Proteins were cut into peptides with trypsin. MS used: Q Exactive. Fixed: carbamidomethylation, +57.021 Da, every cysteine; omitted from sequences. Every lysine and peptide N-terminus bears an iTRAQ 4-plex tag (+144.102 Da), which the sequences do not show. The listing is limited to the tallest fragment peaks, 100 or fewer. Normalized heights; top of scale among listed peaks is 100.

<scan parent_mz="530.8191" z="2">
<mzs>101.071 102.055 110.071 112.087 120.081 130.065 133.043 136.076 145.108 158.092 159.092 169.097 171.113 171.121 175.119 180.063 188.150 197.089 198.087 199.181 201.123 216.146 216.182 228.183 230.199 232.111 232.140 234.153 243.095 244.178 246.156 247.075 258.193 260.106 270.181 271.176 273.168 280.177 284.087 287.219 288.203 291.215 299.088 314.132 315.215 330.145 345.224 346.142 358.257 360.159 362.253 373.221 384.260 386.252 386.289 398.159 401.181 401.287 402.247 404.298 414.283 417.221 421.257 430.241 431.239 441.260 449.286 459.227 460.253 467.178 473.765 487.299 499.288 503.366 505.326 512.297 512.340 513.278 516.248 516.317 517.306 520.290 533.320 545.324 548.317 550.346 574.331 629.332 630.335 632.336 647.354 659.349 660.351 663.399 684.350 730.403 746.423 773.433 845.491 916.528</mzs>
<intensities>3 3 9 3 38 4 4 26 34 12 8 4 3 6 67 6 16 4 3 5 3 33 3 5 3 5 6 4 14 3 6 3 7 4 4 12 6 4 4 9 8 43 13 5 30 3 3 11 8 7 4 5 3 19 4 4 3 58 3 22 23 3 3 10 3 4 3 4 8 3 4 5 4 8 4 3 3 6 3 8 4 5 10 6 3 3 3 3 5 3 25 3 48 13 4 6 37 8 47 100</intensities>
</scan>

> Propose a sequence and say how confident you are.
- AVVMDLLR: firm, 99%

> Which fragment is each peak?
y1 = 175.119 | y2 = 288.203 | y3 = 401.287 | y4 = 516.317 | y5 = 647.354 | y6 = 746.423 | y7 = 845.491 | b1 = 216.146 | b2 = 315.215 | b3 = 414.283 | b4 = 545.324 | b5 = 660.351 | b6 = 773.433 | y1-NH3 = 158.092 | y2-NH3 = 271.176 | y3-NH3 = 384.260 | y4-NH3 = 499.288 | a1 = 188.150 | a2 = 287.219 | a3 = 386.289 | int. MD = 247.075 | int. VMD = 346.142 | int. MDL = 360.159 | int. VMDL = 459.227 | imm(R-NH3) = 112.087 | tag ion = 145.108

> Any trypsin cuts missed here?
No.

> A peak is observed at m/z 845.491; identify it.
Peak at m/z 845.491, assigned y7: the last 7 residues (VVMDLLR), charge 1+.

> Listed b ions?
b1, b2, b3, b4, b5 and b6.